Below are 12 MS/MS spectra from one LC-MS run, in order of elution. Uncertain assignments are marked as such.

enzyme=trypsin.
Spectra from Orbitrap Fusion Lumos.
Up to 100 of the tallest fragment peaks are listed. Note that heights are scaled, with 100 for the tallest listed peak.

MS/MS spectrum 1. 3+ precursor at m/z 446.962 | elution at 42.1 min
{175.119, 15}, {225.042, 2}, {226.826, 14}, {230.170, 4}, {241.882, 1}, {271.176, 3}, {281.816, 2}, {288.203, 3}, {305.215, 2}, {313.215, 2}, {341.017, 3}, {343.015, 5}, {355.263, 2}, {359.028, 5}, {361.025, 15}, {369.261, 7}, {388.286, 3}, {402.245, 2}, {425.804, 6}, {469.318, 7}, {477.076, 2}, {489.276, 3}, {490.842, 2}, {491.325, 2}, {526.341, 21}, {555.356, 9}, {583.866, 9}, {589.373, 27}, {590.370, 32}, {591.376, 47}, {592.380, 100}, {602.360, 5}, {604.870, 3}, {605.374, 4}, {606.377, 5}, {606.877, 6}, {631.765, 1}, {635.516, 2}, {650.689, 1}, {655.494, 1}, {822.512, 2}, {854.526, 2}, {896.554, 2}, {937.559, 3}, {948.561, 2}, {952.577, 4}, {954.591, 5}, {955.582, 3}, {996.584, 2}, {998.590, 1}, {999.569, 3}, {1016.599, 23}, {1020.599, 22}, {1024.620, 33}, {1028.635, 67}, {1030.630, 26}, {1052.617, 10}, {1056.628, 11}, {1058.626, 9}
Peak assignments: y1 175.119 | y2 288.203 | y4 402.245 | y5 489.276 | y6 602.360 | b1 2+ 369.261 | b2 2+ 425.804 | b3 2+ 469.318 | b5 2+ 526.341 | y2-NH3 271.176 | cleaved tag 305.215
Ranked matches:
* (+304.21)-K(+304.21)LSGGIR, 0.90
Modified residues: a TMTpro tag on the N-terminus and a TMTpro tag on K1

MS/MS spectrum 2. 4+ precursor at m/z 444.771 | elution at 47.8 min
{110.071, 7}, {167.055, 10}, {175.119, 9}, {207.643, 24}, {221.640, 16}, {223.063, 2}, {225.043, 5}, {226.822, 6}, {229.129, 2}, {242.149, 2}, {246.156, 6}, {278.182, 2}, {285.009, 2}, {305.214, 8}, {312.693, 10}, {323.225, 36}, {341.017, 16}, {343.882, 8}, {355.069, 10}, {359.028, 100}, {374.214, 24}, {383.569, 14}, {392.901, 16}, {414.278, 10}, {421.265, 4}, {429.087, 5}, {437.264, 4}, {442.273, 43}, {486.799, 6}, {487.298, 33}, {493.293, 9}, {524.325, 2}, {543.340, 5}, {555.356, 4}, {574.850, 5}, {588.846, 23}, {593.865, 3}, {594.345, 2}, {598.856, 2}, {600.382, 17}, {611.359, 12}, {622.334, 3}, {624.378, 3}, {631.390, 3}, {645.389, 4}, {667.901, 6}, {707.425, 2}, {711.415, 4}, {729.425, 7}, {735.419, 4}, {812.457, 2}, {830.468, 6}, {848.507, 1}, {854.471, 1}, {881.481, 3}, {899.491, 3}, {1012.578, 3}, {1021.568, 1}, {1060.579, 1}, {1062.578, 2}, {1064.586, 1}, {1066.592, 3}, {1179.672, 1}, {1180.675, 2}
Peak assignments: y1 175.119 | y8 2+ 611.359 | y9 2+ 667.901 | b1 442.273 | b1 2+ 221.640 | b2 555.356 | b2 2+ 278.182 | a1 414.278 | imm H 110.071 | cleaved tag 305.214
Ranked matches:
* (+304.21)-HIAVK(+304.21)ESEVR, 0.25

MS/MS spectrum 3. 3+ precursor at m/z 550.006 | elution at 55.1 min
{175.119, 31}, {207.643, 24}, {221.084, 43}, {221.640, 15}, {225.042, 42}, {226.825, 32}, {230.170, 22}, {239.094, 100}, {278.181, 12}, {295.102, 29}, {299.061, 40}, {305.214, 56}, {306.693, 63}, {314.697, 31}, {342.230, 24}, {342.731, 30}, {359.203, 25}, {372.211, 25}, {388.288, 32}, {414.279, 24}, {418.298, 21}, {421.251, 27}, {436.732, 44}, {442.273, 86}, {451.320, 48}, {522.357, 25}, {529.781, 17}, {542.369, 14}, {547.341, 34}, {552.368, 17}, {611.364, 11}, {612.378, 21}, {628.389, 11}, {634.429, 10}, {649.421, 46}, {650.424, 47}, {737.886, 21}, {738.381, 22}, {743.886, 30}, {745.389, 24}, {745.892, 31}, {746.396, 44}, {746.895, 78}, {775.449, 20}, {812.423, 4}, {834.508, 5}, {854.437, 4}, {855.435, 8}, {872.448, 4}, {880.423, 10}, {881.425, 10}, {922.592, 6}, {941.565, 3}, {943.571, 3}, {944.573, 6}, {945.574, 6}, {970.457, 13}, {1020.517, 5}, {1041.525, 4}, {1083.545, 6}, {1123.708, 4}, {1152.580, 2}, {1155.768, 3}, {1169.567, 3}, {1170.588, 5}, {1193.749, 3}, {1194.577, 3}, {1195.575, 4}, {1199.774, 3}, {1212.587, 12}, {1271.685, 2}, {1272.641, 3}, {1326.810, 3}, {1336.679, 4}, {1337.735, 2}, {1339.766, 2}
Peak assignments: no assignments
Ranked matches: none found

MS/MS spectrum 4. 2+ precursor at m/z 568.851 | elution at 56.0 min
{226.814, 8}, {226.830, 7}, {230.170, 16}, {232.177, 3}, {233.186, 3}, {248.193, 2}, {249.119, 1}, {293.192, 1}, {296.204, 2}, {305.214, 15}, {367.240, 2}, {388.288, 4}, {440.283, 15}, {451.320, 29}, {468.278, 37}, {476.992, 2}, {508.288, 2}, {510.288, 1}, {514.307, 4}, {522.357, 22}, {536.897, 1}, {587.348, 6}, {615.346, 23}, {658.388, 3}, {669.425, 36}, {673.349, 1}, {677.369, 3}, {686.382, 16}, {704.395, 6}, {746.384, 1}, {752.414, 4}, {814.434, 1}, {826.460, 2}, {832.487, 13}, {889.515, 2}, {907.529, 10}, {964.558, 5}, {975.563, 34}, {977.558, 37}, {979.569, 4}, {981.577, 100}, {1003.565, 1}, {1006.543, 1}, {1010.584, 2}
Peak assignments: y1 451.320 | y2 522.357 | b5 615.346 | b6 686.382 | a5 587.348 | a6 658.388 | cleaved tag 305.214
Ranked matches:
* (+42.01)-ITTRTAK(+304.21), 0.45

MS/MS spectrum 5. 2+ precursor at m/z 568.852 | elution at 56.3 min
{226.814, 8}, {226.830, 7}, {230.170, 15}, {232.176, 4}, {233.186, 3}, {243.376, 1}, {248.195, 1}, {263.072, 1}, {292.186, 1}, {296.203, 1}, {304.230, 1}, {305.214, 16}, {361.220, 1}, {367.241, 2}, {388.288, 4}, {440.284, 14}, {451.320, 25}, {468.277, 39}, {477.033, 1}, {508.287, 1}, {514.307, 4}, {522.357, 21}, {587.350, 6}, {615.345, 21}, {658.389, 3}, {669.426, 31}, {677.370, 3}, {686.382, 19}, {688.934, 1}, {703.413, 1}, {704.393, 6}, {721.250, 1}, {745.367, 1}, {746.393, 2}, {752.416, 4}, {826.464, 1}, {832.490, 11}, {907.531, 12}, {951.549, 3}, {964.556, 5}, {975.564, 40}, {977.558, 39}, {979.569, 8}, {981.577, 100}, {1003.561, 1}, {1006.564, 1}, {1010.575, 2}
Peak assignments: y1 451.320 | y2 522.357 | b5 615.345 | b6 686.382 | a5 587.350 | a6 658.389 | cleaved tag 305.214
Ranked matches:
* (+42.01)-ITTRTAK(+304.21), 0.40

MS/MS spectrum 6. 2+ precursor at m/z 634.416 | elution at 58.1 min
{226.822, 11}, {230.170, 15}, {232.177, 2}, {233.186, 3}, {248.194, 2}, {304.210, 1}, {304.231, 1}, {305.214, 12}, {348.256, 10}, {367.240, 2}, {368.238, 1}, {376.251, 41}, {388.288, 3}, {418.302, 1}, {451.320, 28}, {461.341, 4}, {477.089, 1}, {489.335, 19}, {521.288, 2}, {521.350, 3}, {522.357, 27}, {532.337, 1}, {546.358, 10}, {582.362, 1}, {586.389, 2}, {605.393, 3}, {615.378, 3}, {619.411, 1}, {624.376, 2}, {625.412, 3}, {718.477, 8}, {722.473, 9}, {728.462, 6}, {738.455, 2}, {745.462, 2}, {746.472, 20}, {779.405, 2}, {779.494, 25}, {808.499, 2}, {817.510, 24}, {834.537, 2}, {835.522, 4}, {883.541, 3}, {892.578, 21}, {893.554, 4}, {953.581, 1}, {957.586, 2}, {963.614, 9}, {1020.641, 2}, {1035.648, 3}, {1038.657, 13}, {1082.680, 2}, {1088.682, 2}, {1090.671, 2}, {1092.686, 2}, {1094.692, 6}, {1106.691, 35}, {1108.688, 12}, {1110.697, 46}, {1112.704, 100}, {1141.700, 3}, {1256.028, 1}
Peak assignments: y1 451.320 | y2 522.357 | y4 722.473 | y5 779.494 | y6 892.578 | b1 376.251 | b2 489.335 | b3 546.358 | b5 746.472 | b6 817.510 | b4-H2O 615.378 | b5-H2O 728.462 | a1 348.256 | a2 461.341 | a5 718.477 | precursor-H2O 2+ 625.412 | cleaved tag 305.214
Ranked matches:
* (+304.21)-ALGSIAK(+304.21), 0.70

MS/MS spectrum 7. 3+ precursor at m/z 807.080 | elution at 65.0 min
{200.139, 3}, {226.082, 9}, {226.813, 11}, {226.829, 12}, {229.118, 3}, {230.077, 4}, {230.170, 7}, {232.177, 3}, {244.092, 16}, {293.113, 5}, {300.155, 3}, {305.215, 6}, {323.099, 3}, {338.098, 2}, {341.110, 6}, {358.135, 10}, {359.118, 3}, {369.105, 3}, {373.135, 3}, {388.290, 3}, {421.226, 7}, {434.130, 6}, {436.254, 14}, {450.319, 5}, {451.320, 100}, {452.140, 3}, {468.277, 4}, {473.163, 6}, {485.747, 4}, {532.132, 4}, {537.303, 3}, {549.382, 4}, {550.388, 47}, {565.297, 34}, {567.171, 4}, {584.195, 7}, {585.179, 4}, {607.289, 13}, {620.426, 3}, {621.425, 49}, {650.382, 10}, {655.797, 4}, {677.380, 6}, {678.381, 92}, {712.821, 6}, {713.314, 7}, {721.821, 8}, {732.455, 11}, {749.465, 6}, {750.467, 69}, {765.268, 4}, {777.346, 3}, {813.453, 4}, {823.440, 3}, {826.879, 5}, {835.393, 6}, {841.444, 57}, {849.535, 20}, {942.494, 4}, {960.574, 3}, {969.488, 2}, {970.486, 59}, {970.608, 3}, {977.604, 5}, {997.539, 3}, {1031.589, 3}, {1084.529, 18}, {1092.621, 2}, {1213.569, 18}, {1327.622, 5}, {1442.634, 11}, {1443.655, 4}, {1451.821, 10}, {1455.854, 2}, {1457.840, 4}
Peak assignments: y1 451.320 | y2 550.388 | y3 621.425 | y4 750.467 | y5 849.535 | y7 1092.621 | b1 436.254 | b2 565.297 | b3 678.381 | b4 841.444 | b5 970.486 | b6 1084.529 | b7 1213.569 | b8 1327.622 | b9 1442.634 | y4-H2O 732.455 | y6-NH3 960.574 | b4-H2O 823.440 | a2 537.303 | a3 650.382 | a4 813.453 | a5 942.494 | EN-H2O internal 226.082 | VE internal 229.118 | ND internal 230.077 | EN internal 244.092 | YE internal 293.113 | VEA internal 300.155 | END-H2O internal 341.110 | NEN internal 358.135 | END internal 359.118 | ENE internal 373.135 | NEND internal 473.163 | cleaved tag 305.215
Ranked matches:
* (+304.21)-MEIYENENDQVEAVK(+304.21), 0.99
Modified residues: a TMTpro tag on the N-terminus and a TMTpro tag on K15

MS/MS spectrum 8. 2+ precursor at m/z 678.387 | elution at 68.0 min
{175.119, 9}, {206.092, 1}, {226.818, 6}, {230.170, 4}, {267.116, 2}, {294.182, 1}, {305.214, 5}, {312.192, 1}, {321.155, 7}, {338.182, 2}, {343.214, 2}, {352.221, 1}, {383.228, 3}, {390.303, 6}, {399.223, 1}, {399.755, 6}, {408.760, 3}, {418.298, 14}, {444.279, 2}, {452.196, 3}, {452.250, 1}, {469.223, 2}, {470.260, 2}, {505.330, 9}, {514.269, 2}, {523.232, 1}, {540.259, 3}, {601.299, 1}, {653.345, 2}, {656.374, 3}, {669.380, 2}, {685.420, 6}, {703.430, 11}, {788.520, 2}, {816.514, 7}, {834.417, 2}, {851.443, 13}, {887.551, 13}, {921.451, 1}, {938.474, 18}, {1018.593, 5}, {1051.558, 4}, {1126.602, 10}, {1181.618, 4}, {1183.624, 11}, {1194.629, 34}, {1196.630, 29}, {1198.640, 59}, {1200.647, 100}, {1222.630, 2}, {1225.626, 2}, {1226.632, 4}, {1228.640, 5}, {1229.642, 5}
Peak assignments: y1 175.119 | y2 338.182 | y3 469.223 | y4 540.259 | y5 653.345 | y7 851.443 | y8 938.474 | b1 418.298 | b2 505.330 | b4 703.430 | b5 816.514 | b6 887.551 | b7 1018.593 | y2-NH3 321.155 | y3-NH3 452.196 | y4-NH3 523.232 | y7-NH3 834.417 | y8-NH3 921.451 | b4-H2O 685.420 | a1 390.303 | a5 788.520 | precursor-H2O 2+ 669.380 | PTL-H2O internal 294.182 | PTL internal 312.192 | PTLA internal 383.228 | SPTL internal 399.223 | PTLAM internal 514.269 | cleaved tag 305.214
Ranked matches:
* (+304.21)-LSPTLAMYR, 0.99
Modified residues: a TMTpro tag on the N-terminus

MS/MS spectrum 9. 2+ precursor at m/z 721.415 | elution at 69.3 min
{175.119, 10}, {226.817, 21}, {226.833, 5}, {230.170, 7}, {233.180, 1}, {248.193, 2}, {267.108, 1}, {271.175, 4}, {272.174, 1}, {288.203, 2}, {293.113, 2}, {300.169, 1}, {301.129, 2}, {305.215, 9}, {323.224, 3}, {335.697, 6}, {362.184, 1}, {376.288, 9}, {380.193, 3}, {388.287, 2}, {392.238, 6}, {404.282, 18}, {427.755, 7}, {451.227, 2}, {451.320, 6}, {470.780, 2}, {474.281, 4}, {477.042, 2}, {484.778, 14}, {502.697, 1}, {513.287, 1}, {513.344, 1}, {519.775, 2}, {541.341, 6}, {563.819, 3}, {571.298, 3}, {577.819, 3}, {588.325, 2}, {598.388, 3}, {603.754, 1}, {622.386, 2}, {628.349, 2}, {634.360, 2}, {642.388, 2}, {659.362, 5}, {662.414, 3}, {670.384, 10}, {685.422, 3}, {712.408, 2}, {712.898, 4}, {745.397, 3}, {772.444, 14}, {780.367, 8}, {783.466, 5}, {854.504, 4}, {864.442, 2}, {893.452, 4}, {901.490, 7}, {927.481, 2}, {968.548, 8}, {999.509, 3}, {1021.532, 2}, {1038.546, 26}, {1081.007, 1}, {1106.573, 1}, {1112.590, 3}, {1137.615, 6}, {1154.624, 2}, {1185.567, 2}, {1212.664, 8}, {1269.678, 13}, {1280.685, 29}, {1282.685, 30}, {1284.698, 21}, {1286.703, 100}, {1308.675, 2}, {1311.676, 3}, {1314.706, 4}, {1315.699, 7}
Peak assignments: y1 175.119 | y2 288.203 | y3 474.281 | y4 588.325 | y5 659.362 | y6 772.444 | y7 901.490 | y8 1038.546 | y8 2+ 519.775 | b1 404.282 | b2 541.341 | b3 670.384 | b4 783.466 | b4 2+ 392.238 | b5 854.504 | b5 2+ 427.755 | b6 968.548 | b6 2+ 484.778 | b7 1154.624 | b7 2+ 577.819 | b8 2+ 634.360 | y2-NH3 271.175 | y4-NH3 571.298 | a1 376.288 | a2 513.344 | a3 642.388 | precursor-H2O 2+ 712.408 | precursor-NH3 2+ 712.898 | HEL-H2O internal 362.184 | HEL internal 380.193 | HELA internal 451.227 | cleaved tag 305.215
Ranked matches:
* (+304.21)-VHELANWLR, 0.99
Modified residues: a TMTpro tag on the N-terminus

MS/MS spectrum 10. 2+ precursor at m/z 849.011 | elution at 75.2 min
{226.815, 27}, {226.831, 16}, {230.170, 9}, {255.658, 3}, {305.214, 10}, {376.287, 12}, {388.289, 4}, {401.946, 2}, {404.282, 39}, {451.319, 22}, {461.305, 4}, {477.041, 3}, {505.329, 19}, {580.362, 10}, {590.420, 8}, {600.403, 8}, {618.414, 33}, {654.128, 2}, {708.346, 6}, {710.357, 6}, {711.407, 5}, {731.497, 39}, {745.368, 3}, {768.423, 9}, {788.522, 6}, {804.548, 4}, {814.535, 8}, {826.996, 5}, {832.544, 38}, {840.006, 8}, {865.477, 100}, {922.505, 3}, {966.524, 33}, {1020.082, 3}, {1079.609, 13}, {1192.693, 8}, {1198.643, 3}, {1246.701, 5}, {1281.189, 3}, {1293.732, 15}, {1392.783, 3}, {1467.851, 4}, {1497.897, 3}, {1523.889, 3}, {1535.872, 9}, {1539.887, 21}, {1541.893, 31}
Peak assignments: y1 451.319 | y2 580.362 | y3 711.407 | y4 768.423 | y5 865.477 | y6 966.524 | y7 1079.609 | y8 1192.693 | y9 1293.732 | b1 404.282 | b2 505.329 | b3 618.414 | b4 731.497 | b5 832.544 | b9 1246.701 | b3-H2O 600.403 | b5-H2O 814.535 | a1 376.287 | a3 590.420 | a5 804.548 | precursor-H2O 2+ 840.006 | cleaved tag 305.214
Ranked matches:
* (+304.21)-VTLLTPGMEK(+304.21), 0.99
Modified residues: a TMTpro tag on the N-terminus and a TMTpro tag on K10

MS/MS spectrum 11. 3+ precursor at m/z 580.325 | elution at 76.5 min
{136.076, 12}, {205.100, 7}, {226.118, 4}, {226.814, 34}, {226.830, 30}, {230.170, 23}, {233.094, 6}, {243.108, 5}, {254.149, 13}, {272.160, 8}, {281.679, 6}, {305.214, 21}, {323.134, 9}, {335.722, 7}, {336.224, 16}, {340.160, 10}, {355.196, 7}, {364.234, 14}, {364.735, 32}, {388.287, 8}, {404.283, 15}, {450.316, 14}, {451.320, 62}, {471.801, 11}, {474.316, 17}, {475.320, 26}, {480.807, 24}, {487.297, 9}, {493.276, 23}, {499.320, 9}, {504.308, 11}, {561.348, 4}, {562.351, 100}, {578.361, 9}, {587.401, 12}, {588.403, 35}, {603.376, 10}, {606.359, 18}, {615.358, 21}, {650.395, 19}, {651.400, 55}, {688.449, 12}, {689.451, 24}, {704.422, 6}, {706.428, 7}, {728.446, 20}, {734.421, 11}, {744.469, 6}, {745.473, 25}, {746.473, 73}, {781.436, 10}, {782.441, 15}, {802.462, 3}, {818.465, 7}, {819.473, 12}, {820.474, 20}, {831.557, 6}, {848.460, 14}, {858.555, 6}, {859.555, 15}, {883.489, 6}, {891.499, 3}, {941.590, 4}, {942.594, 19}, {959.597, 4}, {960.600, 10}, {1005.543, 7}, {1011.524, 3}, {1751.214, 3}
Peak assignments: y4 487.297 | y5 615.358 | y6 728.446 | y7 891.499 | y8 1005.543 | b2 493.276 | b3 606.359 | b4 734.421 | b5 848.460 | b6 1011.524 | a3 578.361 | a4 706.428 | imm Y 136.076 | cleaved tag 305.214
Ranked matches:
* (+304.21)-MGLQNYLQAQIR, 0.90
Modified residues: a TMTpro tag on the N-terminus

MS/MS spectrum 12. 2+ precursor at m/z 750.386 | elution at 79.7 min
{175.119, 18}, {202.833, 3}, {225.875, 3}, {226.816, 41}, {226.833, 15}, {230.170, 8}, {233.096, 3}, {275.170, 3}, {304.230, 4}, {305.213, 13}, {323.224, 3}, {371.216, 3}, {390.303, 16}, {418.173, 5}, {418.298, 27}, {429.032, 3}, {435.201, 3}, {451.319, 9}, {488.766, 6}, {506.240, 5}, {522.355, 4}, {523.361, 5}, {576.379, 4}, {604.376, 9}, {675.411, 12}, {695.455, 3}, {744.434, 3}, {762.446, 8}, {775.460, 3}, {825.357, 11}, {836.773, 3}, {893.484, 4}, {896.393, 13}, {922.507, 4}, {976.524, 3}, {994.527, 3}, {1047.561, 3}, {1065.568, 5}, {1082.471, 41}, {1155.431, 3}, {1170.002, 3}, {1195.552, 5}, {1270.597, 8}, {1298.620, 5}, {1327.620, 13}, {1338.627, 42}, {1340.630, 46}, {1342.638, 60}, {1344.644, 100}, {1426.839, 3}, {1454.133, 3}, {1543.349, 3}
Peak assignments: y1 175.119 | y3 435.201 | y4 506.240 | y7 825.357 | y8 896.393 | y9 1082.471 | b1 418.298 | b2 604.376 | b3 675.411 | b4 762.446 | b5 893.484 | b6 994.527 | b7 1065.568 | y3-NH3 418.173 | b4-H2O 744.434 | b6-H2O 976.524 | b7-H2O 1047.561 | a1 390.303 | a2 576.379 | cleaved tag 305.213
Ranked matches:
* (+304.21)-IWASMTAMER, 0.98
Modified residues: a TMTpro tag on the N-terminus